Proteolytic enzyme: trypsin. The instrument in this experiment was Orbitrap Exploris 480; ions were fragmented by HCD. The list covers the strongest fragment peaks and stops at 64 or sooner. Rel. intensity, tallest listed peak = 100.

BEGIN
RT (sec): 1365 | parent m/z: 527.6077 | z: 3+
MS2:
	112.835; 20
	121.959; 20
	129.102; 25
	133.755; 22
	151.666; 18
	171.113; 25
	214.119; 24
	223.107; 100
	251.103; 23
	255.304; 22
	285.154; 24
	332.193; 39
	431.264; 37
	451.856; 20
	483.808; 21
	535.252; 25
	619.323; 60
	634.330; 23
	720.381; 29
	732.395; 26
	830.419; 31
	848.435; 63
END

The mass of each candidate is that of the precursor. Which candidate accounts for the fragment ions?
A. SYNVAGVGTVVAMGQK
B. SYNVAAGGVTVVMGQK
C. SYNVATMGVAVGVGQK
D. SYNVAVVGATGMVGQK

Answer: D (SYNVAVVGATGMVGQK). The b and y ions that match come to 4 for A, 3 for B, 4 for C and 8 for D.

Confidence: near certain, 99%
Peak assignments:
y1-H2O	129.10
int(VA)	171.11
int(NV)	214.12
a2	223.11
b2	251.10
y3	332.19
y4	431.26
b5	535.25
y6	619.32
b6	634.33
y7	720.38
y9-H2O	830.42
y9	848.44